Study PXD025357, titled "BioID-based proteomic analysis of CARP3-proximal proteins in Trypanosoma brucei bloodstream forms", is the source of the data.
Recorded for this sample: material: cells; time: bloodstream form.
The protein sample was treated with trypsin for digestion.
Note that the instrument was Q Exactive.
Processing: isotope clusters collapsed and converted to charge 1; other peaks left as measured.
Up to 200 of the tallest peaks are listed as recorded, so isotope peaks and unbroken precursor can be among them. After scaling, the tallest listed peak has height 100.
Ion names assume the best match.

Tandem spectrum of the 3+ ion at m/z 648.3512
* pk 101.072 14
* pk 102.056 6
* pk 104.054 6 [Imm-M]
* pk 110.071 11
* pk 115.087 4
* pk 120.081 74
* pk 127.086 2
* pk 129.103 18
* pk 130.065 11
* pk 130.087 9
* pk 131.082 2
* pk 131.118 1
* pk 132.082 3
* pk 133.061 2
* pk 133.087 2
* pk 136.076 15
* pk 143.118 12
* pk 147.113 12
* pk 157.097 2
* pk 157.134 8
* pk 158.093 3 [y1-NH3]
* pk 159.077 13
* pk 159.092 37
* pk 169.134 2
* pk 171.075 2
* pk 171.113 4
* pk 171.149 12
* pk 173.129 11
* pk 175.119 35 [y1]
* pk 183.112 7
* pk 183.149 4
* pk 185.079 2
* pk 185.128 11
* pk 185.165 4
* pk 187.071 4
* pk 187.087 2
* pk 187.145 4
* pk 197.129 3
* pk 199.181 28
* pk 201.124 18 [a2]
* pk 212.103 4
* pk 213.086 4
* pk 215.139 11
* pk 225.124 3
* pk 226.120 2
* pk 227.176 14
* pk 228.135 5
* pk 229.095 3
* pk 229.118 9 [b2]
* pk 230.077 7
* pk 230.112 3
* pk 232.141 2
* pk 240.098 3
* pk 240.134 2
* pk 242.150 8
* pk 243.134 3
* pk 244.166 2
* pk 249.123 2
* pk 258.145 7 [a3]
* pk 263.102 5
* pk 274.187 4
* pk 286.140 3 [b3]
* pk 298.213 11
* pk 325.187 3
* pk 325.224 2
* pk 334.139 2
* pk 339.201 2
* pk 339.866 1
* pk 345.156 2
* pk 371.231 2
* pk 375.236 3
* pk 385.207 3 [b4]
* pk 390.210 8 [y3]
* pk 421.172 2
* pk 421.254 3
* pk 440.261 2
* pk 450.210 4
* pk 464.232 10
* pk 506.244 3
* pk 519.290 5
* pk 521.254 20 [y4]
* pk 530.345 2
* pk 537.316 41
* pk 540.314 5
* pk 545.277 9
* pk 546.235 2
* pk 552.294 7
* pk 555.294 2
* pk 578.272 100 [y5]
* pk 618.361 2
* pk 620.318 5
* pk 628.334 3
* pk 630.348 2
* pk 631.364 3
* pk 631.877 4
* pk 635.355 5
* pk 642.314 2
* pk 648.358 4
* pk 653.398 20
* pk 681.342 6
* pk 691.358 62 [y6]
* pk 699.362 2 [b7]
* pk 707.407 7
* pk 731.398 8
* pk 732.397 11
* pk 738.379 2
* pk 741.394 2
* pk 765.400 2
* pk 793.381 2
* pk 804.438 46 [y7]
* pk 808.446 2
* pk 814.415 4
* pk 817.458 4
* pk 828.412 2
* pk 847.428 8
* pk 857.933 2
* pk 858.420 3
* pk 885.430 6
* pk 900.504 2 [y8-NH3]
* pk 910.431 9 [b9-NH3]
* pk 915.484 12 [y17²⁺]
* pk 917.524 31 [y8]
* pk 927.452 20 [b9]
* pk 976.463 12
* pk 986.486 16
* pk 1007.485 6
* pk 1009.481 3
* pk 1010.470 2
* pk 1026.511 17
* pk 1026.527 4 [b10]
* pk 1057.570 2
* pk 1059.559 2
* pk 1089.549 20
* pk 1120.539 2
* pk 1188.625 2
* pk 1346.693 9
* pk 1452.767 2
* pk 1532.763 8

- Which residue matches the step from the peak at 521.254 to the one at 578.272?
  With a residue mass of 57.021, glycine (G) matches the gap of 57.018.

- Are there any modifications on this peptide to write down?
  The answer is no.

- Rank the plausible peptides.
  IDGVNSLNNVLLIGMTNR
Est. probability: 0.99

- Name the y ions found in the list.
  y1, y3, y4, y5, y6, y7, y8 and y17.

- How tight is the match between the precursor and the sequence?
  Theory gives m/z 648.3508; the error is then +0.6 ppm.

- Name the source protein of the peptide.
  Vesicle-fusing ATPase (TB927.1.1560, Q4GZ63), residues 342 to 359.